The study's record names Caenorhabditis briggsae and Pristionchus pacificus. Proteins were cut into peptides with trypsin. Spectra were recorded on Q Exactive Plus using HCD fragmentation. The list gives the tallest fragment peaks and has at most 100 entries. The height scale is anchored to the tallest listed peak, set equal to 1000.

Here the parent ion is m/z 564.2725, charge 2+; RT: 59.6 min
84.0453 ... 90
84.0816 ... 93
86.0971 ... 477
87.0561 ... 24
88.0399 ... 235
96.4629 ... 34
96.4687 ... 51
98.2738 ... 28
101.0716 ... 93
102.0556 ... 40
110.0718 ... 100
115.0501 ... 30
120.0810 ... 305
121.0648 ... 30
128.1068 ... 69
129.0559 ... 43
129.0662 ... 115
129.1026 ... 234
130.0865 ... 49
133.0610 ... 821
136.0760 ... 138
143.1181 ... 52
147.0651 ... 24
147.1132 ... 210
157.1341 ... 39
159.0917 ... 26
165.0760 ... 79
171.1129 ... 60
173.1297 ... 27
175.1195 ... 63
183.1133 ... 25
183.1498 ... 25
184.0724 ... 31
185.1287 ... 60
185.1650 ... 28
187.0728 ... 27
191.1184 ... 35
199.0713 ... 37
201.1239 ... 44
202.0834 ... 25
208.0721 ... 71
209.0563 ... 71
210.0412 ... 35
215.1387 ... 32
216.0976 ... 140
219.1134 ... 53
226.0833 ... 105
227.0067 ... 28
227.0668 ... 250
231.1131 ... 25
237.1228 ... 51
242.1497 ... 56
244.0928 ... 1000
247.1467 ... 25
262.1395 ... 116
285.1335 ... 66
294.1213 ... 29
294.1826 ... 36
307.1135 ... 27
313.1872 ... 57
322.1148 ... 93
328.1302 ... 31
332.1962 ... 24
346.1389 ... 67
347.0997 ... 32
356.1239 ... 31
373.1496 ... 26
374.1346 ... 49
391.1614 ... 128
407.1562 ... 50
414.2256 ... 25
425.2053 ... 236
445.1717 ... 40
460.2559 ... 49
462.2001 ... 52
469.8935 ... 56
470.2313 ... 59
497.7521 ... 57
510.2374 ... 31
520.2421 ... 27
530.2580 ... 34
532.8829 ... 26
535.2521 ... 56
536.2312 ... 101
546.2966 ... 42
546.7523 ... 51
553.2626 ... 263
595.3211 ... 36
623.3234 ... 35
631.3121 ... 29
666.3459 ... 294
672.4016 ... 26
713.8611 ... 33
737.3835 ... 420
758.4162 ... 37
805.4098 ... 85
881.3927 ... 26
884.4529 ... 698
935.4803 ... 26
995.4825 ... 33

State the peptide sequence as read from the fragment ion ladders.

The precursor has m/z 564.2725 and charge 2+, which gives a neutral mass of 1126.530 Da.

Take water plus a proton (19.018) as the start and read the y series from the C-terminus:
y1 147.1132: +128.0954 = K
y2 262.1395: +115.0263 = D
y3 425.2053: +163.0658 = Y
y4 553.2626: +128.0573 = Q
y5 666.3459: +113.0833 = L/I
y6 737.3835: +71.0376 = A
y7 884.4529: +147.0694 = F
The gap from the last y ion to the whole peptide (MH+) is 243.08, which corresponds to a gap (could be D + Q, or E + N, or G + W, in either order)

b ladder, starting at 1.007 for a proton, read from the N-terminus:
b2 244.0928: +243.0855 = a gap (could be D + Q, or E + N, or G + W, in either order)
b3 391.1614: +147.0686 = F
b4 462.2001: +71.0387 = A

Partial sequence: (243.0855 Da)FALQYDK. Each L may be isoleucine.

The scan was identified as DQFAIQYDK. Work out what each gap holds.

243.0855 = DQ (calculated 243.086)
Whole peptide: calculated 1126.529 Da, measured 1126.530.

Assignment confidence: firm
Interpreted peaks: b2 244.09, y7 884.45, L/I immonium 86.10, y6 737.38, F immonium 120.08, y5 666.35, y4 553.26, b2-NH3 227.07, y3 425.21, a1 88.04, y1-H2O 129.10, y1 147.11, a2 216.10, Y immonium 136.08, b3 391.16, y2 262.14, b2-H2O 226.08, y4-NH3 536.23, K-NH3 immonium 84.08, Q immonium 101.07, Q-NH3 immonium 84.05, int AI 185.13, int AIQ 313.19, y8-H2O²⁺ 497.75, y4-H2O 535.25, int IQ 242.15, int FA 219.11, b4 462.20, int QYD 407.16, b3-NH3 374.13, y1-NH3 130.09, int QFAI 460.26, b4-NH3 445.17, int AI-CO 157.13, int FA-CO 191.12, y8-NH3 995.48, int IQYD 520.24, b3-H2O 373.15, int FAI 332.20